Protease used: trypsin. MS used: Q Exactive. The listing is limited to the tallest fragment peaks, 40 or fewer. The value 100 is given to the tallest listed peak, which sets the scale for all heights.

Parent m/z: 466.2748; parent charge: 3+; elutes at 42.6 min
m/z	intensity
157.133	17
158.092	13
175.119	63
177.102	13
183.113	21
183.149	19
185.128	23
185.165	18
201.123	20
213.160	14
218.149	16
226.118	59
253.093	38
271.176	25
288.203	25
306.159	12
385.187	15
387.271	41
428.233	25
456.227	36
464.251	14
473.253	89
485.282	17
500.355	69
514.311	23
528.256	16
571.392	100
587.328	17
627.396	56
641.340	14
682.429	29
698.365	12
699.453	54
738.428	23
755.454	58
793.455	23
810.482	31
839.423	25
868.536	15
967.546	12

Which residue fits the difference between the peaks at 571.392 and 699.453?
The separation is 128.061, consistent with glutamine (Q) at residue mass 128.059.

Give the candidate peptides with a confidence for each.
KNMVPQQALVIR (99%)

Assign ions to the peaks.
571.392: y5; 473.253: b4; 500.355: y4; 175.119: y1; 226.118: b2-NH3; 699.453: y6; 387.271: y3; 456.227: b4-NH3; 810.482: y7-NH3; 682.429: y6-NH3; 271.176: y2-NH3; 288.203: y2; 185.128: internal AL; 185.165: internal LV-CO; 157.133: internal AL-CO; 213.160: internal LV; 158.092: y1-NH3; 698.365: b6